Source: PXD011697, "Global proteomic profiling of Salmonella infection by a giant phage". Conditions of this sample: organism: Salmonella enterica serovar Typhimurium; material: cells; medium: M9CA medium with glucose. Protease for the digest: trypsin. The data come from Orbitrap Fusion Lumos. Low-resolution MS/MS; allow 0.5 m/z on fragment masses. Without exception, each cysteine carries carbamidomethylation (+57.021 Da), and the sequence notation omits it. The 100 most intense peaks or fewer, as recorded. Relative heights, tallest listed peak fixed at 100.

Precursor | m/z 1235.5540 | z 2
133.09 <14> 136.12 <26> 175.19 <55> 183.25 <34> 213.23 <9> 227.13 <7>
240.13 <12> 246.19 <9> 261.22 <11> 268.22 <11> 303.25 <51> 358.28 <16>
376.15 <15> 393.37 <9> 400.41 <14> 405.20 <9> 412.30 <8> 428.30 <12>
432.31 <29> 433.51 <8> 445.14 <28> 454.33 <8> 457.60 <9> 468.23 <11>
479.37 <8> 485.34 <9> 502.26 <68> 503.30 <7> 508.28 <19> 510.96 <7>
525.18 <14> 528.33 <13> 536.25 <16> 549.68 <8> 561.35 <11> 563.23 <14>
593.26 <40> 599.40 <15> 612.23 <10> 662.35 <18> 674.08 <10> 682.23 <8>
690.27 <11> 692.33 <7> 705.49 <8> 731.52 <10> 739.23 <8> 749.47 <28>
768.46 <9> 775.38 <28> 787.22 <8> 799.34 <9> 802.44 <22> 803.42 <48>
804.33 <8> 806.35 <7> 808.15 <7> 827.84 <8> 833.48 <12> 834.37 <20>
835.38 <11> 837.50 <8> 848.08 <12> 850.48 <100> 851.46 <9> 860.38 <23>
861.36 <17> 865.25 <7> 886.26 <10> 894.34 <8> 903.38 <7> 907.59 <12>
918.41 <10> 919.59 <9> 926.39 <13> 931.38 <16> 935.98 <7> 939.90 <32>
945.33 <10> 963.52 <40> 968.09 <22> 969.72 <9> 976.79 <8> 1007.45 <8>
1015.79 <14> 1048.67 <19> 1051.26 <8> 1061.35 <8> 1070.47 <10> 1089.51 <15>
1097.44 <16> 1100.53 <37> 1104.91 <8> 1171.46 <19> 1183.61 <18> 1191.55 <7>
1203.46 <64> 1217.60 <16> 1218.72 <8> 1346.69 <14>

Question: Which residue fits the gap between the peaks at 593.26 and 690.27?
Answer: The gap comes to 97.01. The residue that fits is proline (P), residue mass 97.05.

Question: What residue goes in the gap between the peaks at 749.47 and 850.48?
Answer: Observed difference: 101.01. Matching residue: threonine (T). Residue mass: 101.05.

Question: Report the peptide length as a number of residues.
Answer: Residues: 21.

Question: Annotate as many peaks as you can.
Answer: y1+ +R (175.19), y2+ +K (303.25), y3+ +E (432.31), y4+ +E (561.35), y5+ +T (662.35), y6+ +S (749.47), y7+ +T (850.48), y8+ +I (963.52), y9+ +H (1100.53), y16++ (939.90), y17++ +G (968.09), b2+ +[Gln->pyro-Glu]-QT (213.23), b3+ +Y (376.15), b4+ +C (536.25), b5+ +G (593.26), b6+ +P (690.27), b7+ +I (803.42), b8+ +G (860.38), b9+ +A (931.38), y7-NH3+ (833.48), b3-H2O+ (358.28), a4+ (508.28), a7+ (775.38), a9+ (903.38), immonium Y (136.12), y3+ isotope (433.51), b7+ isotope (804.33), y7+ isotope (851.46)

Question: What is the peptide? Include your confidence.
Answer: [Gln->pyro-Glu]-QTYCGPIGAEYM[Oxidation]HITSTEEKR - very high